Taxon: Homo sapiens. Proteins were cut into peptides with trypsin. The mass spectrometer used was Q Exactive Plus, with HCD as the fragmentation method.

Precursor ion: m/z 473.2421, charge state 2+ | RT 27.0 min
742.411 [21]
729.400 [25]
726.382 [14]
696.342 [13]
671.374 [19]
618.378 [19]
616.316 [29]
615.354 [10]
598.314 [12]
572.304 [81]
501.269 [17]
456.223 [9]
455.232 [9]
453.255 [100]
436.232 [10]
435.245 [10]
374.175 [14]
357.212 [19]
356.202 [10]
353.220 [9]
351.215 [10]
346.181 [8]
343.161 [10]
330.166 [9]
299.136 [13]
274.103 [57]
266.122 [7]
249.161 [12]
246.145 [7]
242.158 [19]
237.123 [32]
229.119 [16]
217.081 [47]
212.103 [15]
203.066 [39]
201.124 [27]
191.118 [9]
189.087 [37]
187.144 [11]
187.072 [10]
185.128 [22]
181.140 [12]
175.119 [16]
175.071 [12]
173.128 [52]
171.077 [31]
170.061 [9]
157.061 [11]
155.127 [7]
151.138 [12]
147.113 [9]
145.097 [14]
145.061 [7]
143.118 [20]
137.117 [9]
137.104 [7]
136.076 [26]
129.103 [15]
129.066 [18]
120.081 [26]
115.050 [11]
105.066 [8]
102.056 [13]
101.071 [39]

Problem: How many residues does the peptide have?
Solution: Residues: 8.

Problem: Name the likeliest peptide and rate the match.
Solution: TDLYPNSK[Label:13C(6)15N(2)]
Match confidence: 0.99

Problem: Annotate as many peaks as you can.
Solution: 155.127 [y1], 242.158 [y2], 356.202 [y3], 453.255 [y4], 616.316 [y5], 729.400 [y6], 217.081 [b2], 330.166 [b3], 137.117 [y1-H2O], 435.245 [y4-H2O], 436.232 [y4-NH3], 189.087 [a2], 299.136 [int PNS], 136.076 [imm Y]

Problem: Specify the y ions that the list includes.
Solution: y1, y2, y3, y4, y5 and y6.